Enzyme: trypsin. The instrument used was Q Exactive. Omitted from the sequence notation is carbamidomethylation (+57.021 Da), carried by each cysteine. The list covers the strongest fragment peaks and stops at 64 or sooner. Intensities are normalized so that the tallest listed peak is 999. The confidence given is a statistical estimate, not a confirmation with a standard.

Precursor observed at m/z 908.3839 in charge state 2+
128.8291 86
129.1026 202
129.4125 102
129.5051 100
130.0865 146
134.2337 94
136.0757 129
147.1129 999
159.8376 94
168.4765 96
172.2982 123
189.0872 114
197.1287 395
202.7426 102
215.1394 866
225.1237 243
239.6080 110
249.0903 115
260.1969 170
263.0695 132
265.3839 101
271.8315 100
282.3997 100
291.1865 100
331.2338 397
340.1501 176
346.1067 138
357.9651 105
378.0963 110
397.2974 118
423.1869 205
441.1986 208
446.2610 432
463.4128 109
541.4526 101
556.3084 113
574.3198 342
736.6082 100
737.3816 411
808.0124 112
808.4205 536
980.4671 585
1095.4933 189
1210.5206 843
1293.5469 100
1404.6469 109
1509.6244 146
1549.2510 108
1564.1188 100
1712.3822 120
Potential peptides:
#1 ELDTM[Oxidation]DDGDAYQDALK [0.99]
PTMs: oxidation on M5
Calculated mass: 1814.7516 Da
Error: +0.9 ppm
Matched intensity: 69%
Backbone bonds with an ion: 10 of 15
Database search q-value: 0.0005
Precursor neutral mass: 1814.753 Da
Specificity: one end was not made by the enzyme
Peak identities:
147.11  y1
260.20  y2
331.23  y3
446.26  y4
574.32  y5
737.38  y6
808.42  y7
980.47  y9
1095.49  y10
1210.52  y11
129.10  y1-H2O
130.09  y1-NH3
556.31  y5-H2O
1509.62  y14-CH4SO
225.12  b2-H2O
340.15  b3-H2O
441.20  b4-H2O
215.14  a2
249.09  int(TM[Oxidation])
263.07  int(M[Oxidation]D)
378.10  int(M[Oxidation]DD)
136.08  imm Y